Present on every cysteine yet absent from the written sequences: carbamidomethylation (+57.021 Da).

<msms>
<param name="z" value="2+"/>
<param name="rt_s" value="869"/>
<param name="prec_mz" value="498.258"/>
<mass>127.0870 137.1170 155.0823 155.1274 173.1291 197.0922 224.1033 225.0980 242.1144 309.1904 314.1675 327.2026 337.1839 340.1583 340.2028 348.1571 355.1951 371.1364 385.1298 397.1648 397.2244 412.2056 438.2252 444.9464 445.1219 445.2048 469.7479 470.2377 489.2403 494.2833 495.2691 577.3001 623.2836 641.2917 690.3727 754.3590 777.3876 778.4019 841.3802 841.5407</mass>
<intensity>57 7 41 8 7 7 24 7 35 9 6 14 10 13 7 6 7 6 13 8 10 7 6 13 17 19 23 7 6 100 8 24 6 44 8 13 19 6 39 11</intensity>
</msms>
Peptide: GPSIM[+15.9949]PGGQK[+8.0142] (prob. 99%)
PTMs: oxidation on M5 and a heavy SILAC label on K10
Monoisotopic mass: 994.4997 Da
Intensity explained: 74%
Source protein: 6-phosphogluconate dehydrogenase, decarboxylating (gnd, P00350)
Residues: 137-146
Neutral mass: 994.501 Da
Residues whose order the peaks leave open: G8-Q9
Marked peaks: 127.0870: a2 | 137.1170: y1-18 | 155.0823: b2 | 155.1274: y1 | 224.1033: b3-18 | 242.1144: b3 | 327.2026: a4 | 337.1839: b4-18 | 340.1583: int(PGGQ) | 340.2028: y3 | 348.1571: int(SIM[+15.9949]) | 355.1951: b4 | 397.2244: y4 | 412.2056: y8-18^2+ | 445.2048: int(PSIM[+15.9949]) | 469.7479: y9^2+ | 489.2403: precursor-18^2+ | 494.2833: y5 | 641.2917: y6 | 777.3876: b9-64 | 778.4019: b9-64 iso1 | 841.3802: b9

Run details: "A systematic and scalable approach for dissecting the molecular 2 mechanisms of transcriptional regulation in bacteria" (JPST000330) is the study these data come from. The material is from Escherichia coli. Digestion of the proteins employed trypsin. Fragmentation: HCD; instrument: LTQ Orbitrap Elite.